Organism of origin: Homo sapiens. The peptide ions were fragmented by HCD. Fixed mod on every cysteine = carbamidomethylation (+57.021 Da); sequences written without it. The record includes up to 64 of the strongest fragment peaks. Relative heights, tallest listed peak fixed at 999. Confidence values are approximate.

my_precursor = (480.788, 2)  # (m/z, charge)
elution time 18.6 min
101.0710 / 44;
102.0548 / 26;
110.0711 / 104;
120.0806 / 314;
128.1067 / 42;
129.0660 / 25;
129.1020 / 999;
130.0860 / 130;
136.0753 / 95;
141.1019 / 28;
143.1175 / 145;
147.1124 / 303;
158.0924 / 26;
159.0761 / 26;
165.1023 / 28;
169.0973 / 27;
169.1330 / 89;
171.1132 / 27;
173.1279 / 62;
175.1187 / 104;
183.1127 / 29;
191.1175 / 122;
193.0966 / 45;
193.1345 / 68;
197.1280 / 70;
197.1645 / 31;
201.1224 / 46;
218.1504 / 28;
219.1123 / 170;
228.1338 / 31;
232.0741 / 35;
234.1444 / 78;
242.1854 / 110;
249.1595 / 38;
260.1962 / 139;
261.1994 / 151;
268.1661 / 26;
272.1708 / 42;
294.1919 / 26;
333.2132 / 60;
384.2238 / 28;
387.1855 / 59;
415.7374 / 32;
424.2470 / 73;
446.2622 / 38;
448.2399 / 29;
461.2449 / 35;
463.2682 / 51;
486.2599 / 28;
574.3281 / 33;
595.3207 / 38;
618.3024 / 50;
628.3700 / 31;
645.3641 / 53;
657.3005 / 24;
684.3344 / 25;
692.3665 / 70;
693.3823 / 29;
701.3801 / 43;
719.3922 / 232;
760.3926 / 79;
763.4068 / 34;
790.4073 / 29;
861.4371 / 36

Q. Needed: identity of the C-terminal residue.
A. Lysine, symbol K.

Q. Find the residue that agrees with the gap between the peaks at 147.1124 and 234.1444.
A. The spacing of 87.0320 matches serine (S), whose residue mass is 87.0320.

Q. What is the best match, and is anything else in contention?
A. LKGTIDVSK - near certain, 99%

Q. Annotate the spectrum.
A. 147.11: y1+; 234.14: y2+; 333.21: y3+; 448.24: y4+; 719.39: y7+; 424.25: y8++; 242.19: b2+; 628.37: b6+; 129.10: y1-H2O+; 130.09: y1-NH3+; 701.38: y7-H2O+; 415.74: y8-NH3++; 387.19: int GTID

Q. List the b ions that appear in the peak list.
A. b2 and b6.

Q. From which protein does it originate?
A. DNA polymerase delta subunit 2 (POLD2, P49005), residues 144 to 152.